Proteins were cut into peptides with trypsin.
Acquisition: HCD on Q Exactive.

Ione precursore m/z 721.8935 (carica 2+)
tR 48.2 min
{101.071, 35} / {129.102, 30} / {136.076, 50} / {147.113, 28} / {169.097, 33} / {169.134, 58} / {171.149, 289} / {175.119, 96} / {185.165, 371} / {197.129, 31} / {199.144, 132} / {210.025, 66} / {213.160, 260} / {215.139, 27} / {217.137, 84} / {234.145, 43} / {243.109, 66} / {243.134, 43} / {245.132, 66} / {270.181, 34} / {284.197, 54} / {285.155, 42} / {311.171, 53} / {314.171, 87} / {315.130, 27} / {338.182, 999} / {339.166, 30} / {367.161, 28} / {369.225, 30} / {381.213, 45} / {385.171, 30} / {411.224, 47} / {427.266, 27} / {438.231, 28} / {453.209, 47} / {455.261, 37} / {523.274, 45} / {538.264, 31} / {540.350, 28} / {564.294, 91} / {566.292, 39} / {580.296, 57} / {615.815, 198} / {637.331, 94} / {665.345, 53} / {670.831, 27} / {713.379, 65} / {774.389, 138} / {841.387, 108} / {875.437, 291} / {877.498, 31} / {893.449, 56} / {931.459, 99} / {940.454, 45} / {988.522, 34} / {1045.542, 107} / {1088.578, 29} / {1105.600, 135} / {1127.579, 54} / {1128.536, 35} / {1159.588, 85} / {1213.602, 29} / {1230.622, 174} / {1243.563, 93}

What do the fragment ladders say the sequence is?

Neutral precursor mass: 1441.772 Da, from m/z 721.8935 at charge 2+.

The y series goes from the C-terminus, and its starting value is water plus a proton (19.018):
y1 175.119: +156.101 = R
y2 338.182: +163.063 = Y
y3 453.209: +115.027 = D
y4 566.292: +113.083 = L/I
y5 637.331: +71.039 = A
y6 774.389: +137.058 = H
y7 875.437: +101.048 = T
y8 988.522: +113.085 = L/I
y9 1045.542: +57.020 = G
y10 1159.588: +114.046 = N
y11 1230.622: +71.034 = A
Remaining mass between the last y ion and MH+: 212.16 = possibly L/I + V (order not shown)

b series (read from the N-terminus; start 1.007, a proton):
b2 213.160: +212.153 = possibly L/I + V (order not shown)
b3 284.197: +71.037 = A
b5 455.261: +171.064 = possibly G + N (order not shown)
b 1105.600: +650.339 = residues not identified by this step
Step from the last b ion to MH+ less water: 319.17 = possibly R + Y (order not shown)

From these steps alone: [212.153]ANGLTHALDYR. Each L may be isoleucine.

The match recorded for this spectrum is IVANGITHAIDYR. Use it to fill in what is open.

IV accounts for the 212.153 gap (calc. 212.152).
The peptide's calculated mass is 1441.768 Da.

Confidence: very strong
Fragment annotation: 338.182 -> y2, 185.165 -> a2, 875.437 -> y7, 213.160 -> b2, 615.815 -> y11^2+, 1230.622 -> y11, 774.389 -> y6, 1105.600 -> b11, 1045.542 -> y9, 175.119 -> y1, 637.331 -> y5, 1159.588 -> y10, 243.109 -> internal-ANG, 713.379 -> precursor-NH3^2+, 580.296 -> y10^2+, 284.197 -> b3, 665.345 -> y12^2+, 136.076 -> immonium Y, 453.209 -> y3, 381.213 -> b4-NH3, 523.274 -> y9^2+, 285.155 -> internal-VAN, 566.292 -> y4, 455.261 -> b5, 988.522 -> y8, 197.129 -> internal-IT-H2O, 1088.578 -> b11-NH3, 1213.602 -> y11-NH3, 438.231 -> b5-NH3, 215.139 -> internal-IT, 427.266 -> a5